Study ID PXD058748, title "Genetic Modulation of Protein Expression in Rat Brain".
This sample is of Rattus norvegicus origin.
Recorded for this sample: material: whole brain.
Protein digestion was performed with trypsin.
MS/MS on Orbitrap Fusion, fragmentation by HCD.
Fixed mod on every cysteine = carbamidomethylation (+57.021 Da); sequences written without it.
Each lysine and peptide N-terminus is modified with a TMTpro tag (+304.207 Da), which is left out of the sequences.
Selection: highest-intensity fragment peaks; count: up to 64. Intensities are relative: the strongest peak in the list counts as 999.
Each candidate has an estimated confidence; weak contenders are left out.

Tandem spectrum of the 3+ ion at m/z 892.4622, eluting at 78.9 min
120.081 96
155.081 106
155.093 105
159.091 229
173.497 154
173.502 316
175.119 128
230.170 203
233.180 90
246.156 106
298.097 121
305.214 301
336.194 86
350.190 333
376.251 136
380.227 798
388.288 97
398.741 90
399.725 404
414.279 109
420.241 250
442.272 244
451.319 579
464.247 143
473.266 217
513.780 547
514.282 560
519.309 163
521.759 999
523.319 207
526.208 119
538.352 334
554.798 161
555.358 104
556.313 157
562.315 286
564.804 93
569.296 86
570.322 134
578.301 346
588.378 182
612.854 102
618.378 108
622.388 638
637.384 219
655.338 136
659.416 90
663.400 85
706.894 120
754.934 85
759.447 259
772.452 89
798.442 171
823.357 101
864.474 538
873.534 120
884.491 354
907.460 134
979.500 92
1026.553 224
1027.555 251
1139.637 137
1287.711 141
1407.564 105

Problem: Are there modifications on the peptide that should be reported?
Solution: Negative.

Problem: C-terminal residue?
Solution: K (lysine).

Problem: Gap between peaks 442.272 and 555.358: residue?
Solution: The peaks are 113.086 apart, matching leucine or isoleucine (L/I) with residue mass 113.084.

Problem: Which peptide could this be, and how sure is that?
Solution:
1. HLNEIDLFHCIDPNDSK (almost certain, 99%)

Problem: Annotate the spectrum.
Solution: 120.081 (Imm-F), 305.214 (intact tag), 399.725 (b4 2+), 414.279 (a1), 442.272 (b1), 451.319 (y1), 513.780 (b6 2+), 514.282 (b6 2+ M+1), 526.208 (HCID internal), 538.352 (y2), 555.358 (b2), 570.322 (b7 2+), 798.442 (b4), 864.474 (y5), 979.500 (y6), 1026.553 (b6), 1027.555 (b6 M+1), 1139.637 (b7)

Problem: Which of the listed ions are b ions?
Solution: b1, b2, b4, b6 and b7.